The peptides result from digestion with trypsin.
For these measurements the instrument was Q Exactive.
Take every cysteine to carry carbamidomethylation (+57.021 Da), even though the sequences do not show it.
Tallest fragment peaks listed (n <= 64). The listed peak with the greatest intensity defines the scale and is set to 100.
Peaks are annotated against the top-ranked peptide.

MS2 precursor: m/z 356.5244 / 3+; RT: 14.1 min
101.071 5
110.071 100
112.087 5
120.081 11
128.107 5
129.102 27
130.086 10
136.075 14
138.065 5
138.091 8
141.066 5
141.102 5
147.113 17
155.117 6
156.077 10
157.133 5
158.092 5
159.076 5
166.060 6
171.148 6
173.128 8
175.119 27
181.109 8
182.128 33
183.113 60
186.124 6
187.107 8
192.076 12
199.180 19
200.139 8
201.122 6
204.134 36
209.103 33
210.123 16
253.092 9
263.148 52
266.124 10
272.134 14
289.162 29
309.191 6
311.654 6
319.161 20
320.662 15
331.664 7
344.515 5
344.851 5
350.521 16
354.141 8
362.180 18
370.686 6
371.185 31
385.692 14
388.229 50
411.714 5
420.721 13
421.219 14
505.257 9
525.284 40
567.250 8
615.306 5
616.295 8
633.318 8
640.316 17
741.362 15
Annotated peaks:
  175.119 y1
  289.162 y2
  388.229 y3
  525.284 y4
  263.148 y4^2
  640.316 y5
  320.662 y5^2
  741.362 y6
  371.185 y6^2
  420.721 y7^2
  158.092 y1-17
  272.134 y2-17
  311.654 y5-18^2
  362.180 y6-18^2
  411.714 y7-18^2
  210.123 b2-18
  309.191 b3-18
  331.664 b6-18^2
  101.071 a1
  200.139 a2
  350.521 precursor-18^3
  173.128 int(VT-28)
  183.113 int(VT-18)
  201.122 int(VT)
  253.092 int(DH)
  354.141 int(TDH)
  110.071 Imm-H
  112.087 Imm-R-17
Interpretation: QVVTDHVNR
ID confidence: confident
Modified residues: none; Calculated mass: 1066.5520 Da; Mass error: -0.5 ppm; Share of listed intensity explained: 59%; Stretches of unproven order: Q1-V2